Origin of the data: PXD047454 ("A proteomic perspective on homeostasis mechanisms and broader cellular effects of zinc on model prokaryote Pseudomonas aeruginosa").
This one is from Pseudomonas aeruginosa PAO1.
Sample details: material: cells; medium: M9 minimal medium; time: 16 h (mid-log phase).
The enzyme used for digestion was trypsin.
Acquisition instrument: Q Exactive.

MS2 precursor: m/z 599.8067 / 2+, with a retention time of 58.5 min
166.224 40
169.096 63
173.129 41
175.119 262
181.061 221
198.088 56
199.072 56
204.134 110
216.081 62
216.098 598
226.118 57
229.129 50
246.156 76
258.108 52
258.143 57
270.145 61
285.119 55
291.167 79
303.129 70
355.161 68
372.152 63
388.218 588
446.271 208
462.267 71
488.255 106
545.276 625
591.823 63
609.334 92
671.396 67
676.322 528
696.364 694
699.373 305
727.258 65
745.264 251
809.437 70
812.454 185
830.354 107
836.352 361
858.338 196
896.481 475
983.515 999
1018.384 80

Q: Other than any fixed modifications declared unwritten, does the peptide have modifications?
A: None.

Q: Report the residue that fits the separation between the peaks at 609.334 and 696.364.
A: They sit 87.030 apart, and that matches serine (S) (residue mass 87.032).

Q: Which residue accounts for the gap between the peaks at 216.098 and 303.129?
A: Observed difference: 87.031. Matching residue: serine (S). Residue mass: 87.032.

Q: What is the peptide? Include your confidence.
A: SQSSISYTVAR, very high

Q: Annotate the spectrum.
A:
- y1, 175.12
- y2, 246.16
- y4, 446.27
- y5, 609.33
- y6, 696.36
- y8, 896.48
- y9, 983.52
- b2, 216.10
- b3, 303.13
- y2-NH3, 229.13
- b2-H2O, 198.09
- b2-NH3, 199.07
- b3-H2O, 285.12
- b4-H2O, 372.15

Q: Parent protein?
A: Probable transcriptional regulator (PA3225, Q9HZ15), residues 33 to 43.